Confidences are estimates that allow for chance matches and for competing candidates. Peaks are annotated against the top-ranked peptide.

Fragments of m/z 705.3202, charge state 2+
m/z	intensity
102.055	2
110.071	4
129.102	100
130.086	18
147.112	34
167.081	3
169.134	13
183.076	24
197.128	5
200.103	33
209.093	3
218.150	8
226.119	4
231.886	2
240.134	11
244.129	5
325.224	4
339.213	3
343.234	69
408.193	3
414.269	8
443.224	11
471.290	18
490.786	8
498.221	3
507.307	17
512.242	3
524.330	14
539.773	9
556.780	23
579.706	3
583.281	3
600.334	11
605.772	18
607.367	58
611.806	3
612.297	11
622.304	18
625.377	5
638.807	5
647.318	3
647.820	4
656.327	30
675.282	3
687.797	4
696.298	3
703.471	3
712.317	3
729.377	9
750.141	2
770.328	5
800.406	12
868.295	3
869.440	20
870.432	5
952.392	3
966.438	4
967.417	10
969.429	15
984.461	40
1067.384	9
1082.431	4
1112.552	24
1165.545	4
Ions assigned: 147.11 (y1 +K); 343.23 (y3 +PV); 414.27 (y4 +A); 471.29 (y5 +G); 600.33 (y6 +E); 729.38 (y7 +E); 800.41 (y8 +A); 967.42 (y9 +S[Phospho]); 1082.43 (y10 +D); 605.77 (y11^2 +K); 200.10 (b2 +AQ); 443.22 (b4 +KD); 129.10 (y1-H2O); 130.09 (y1-NH3); 325.22 (y3-H2O); 869.44 (y9-H3PO4); 984.46 (y10-H3PO4); 1112.55 (y11-H3PO4); 556.78 (y11-H3PO4^2); 183.08 (b2-NH3); 512.24 (b5-H3PO4); 583.28 (b6-H3PO4); 712.32 (b7-H3PO4); 969.43 (b10-H3PO4); 1165.55 (b12-H3PO4); 656.33 (precursor-H3PO4^2); 169.13 (int PV-CO); 197.13 (int PV); 226.12 (int GAP); 244.13 (int KD); 102.06 (E immonium); 870.43 (y9-H3PO4+i)
Sequences that fit: {"AQKDS[Phospho]AEEGAPVK": "99%"}
Modifications: phosphorylation on S5
Elemental formula: C55H93N16O25P
Monoisotopic mass: 1408.6235 Da
Explained intensity: 71%
Bonds covered: 10 of 12
Neutral mass: 1408.626 Da
Order not fixed by the main ion series: A1-Q2, P11-V12

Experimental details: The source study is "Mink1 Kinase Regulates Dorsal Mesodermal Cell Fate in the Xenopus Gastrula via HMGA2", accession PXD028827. Organism: Xenopus tropicalis. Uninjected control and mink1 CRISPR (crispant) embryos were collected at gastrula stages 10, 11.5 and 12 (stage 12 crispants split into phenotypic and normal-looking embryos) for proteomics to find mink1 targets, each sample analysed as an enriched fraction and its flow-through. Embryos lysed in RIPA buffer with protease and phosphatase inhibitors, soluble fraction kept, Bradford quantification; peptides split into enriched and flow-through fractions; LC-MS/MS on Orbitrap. The sample: material: whole embryo lysate, soluble fraction; genotype: mink1 crispant; treatment: Cas9 with mink1 sgRNA injection; time: stage 12. Mass spectrometer used: LTQ Orbitrap Elite.